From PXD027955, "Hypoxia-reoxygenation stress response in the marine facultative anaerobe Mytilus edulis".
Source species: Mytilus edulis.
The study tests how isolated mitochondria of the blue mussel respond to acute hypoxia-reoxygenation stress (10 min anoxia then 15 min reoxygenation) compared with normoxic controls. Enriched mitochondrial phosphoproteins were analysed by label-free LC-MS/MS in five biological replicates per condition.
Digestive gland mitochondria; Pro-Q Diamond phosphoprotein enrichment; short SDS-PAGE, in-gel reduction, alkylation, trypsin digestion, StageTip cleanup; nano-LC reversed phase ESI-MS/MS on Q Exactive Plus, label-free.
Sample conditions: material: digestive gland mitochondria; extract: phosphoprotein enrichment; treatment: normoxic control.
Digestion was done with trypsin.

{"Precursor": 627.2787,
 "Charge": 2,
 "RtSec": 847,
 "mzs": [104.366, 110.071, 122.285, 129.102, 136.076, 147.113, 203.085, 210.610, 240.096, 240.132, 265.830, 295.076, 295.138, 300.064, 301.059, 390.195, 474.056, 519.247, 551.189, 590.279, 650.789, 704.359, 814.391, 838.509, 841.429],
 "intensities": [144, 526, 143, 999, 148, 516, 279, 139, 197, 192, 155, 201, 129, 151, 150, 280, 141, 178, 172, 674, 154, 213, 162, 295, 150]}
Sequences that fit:
* M(ox)M(ox)QQIAENEK (prob. 99%)
Modifications: oxidation on M1 and oxidation on M2
Error: +0.1 ppm
Taxon: Mytilus edulis
Measured neutral mass: 1252.543 Da
Residues whose order the peaks leave open: N8-E9
Annotated peaks: 129.102 y1-H2O, 147.113 y1, 295.076 b2, 390.195 y3, 519.247 y4, 551.189 b4, 590.279 y5, 814.391 y7-NH3